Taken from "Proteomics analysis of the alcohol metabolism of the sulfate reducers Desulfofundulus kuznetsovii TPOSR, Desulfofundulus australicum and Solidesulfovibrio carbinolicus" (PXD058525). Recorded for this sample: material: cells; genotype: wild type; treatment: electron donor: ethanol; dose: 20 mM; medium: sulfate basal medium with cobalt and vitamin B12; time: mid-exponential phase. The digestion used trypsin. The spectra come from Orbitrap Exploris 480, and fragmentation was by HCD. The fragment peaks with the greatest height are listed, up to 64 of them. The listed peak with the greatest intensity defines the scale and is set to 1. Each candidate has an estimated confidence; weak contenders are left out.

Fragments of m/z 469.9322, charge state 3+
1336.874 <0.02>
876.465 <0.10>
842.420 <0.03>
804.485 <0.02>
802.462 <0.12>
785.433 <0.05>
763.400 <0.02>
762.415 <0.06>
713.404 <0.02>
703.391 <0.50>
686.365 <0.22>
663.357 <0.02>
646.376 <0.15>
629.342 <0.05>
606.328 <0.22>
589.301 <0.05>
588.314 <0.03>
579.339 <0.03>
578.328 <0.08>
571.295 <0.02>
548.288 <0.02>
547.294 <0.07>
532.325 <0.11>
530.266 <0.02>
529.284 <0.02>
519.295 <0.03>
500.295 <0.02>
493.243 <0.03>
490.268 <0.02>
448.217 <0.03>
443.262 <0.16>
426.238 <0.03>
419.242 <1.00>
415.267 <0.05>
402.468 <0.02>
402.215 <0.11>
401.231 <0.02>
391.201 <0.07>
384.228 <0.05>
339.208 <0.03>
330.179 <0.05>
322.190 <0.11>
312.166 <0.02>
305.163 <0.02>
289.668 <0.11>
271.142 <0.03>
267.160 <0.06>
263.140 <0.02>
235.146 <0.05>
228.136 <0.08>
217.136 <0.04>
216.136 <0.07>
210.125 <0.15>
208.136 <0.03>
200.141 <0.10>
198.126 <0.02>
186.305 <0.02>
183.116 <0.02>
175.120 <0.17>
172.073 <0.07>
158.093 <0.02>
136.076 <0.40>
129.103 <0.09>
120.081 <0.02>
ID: SKNIYVGNLPFR (confidence 0.98)
Modifications: none; Explained intensity: 84%; From protein: RNA-binding protein (C3Y92_04425, A0A4P6HHP0); Protein positions: 2-13; Order taken from the database: S1-K2
Fragment assignments:
419.242,y3
703.391,y6
136.076,Imm-Y
686.365,y6-NH3
606.328,b5
175.120,y1
443.262,b4
210.125,y3²⁺
646.376,y5
802.462,y7
322.190,y2
532.325,y4
402.215,y3-NH3
876.465,b8
200.141,int. NI-CO
228.136,int. NI
172.073,int. GN
391.201,int. NIY
216.136,b2
762.415,b7
785.433,y7-NH3
415.267,a4
589.301,b5-NH3
384.228,int. VGNL
330.179,b3
235.146,int. YV-CO
629.342,y5-NH3
426.238,b4-NH3
519.295,int. KNIY
271.142,int. VGN
588.314,b5-H2O
305.163,y2-NH3
198.126,b2-H2O
158.093,y1-NH3
312.166,b3-H2O
263.140,int. YV
490.268,int. NIYV
120.081,Imm-F
401.231,y3-H2O